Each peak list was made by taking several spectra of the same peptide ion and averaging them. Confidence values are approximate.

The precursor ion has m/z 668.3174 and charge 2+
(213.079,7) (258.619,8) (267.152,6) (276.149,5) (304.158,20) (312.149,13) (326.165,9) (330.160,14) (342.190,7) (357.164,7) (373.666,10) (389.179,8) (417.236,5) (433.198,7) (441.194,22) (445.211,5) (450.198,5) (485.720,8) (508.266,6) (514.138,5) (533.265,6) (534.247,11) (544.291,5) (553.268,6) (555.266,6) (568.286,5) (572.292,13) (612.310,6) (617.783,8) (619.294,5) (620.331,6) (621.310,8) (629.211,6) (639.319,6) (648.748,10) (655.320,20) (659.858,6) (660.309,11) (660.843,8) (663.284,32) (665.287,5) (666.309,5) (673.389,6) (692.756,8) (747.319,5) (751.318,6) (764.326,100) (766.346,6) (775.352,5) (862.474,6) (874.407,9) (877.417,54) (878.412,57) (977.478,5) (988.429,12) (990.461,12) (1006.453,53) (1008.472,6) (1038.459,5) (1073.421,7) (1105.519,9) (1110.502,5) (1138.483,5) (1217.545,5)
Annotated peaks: 304.158 = y2, 433.198 = y3, 534.247 = y4, 663.284 = y5, 764.326 = y6, 877.417 = y7, 1006.453 = y8, 1105.519 = y9, 553.268 = y9++, 330.160 = b3, 572.292 = b5, 747.319 = y6-NH3, 373.666 = y6-H2O++, 988.429 = y8-H2O, 213.079 = b2-H2O, 312.149 = b3-H2O, 441.194 = b4-H2O, 655.320 = b6-H2O, 544.291 = a5, 878.412 = y7 isotope
Possible sequences:
1) ETVELTETEER (99%)
PTMs: none
Share of listed intensity explained: 62%
Backbone bonds with an ion: 8 of 10

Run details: The analysed material came from Zea mays. Ion dissociation was performed by CID.